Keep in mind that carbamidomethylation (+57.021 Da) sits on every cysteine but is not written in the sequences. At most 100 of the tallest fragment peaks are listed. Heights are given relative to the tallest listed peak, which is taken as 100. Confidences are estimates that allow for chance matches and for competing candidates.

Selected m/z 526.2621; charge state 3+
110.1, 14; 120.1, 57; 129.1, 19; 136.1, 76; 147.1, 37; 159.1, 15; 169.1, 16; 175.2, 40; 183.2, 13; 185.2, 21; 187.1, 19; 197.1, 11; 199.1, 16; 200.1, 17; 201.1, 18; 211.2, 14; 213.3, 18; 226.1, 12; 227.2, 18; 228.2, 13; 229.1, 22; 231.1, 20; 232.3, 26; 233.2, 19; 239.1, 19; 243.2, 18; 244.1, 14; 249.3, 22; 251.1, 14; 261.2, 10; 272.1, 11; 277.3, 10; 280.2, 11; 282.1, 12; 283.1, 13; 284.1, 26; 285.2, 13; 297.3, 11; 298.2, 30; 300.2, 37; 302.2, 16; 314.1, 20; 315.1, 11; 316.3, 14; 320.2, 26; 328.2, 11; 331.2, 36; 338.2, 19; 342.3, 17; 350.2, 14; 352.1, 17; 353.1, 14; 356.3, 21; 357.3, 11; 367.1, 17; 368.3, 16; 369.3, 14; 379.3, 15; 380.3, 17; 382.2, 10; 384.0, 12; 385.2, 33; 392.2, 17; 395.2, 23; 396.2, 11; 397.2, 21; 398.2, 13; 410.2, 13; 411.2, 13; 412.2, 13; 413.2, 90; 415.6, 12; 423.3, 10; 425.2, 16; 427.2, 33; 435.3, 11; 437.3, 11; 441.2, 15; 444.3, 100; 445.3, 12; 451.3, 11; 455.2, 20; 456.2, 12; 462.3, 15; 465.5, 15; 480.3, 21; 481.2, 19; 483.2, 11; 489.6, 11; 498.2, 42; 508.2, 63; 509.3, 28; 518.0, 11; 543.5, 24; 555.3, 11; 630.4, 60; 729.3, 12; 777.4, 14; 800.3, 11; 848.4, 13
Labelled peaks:
ion	m/z
y1	175.2
y2	232.3
y3	331.2
y4	444.3
y5	543.5
y6	630.4
y7	777.4
y8	848.4
b3	338.2
b4	451.3
b6	729.3
b9²⁺	518.0
a2	147.1
Y immonium	136.1
y4 isotope	445.3
ID: SSYLDYAM(ox)SVIVGR, 99%
Modified residues: oxidation on M8
Monoisotopic mass: 1575.7603 Da
Precursor error: +2.6 ppm
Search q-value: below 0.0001

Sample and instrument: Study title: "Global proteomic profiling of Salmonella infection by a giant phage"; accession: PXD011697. This one is from Salmonella phage SPN3US. Recorded for this sample: material: cells; medium: M9CA medium with glucose. The proteins were cleaved with trypsin. The spectra were recorded on Orbitrap Fusion Lumos. The fragment scans are low resolution (about ±0.5 m/z).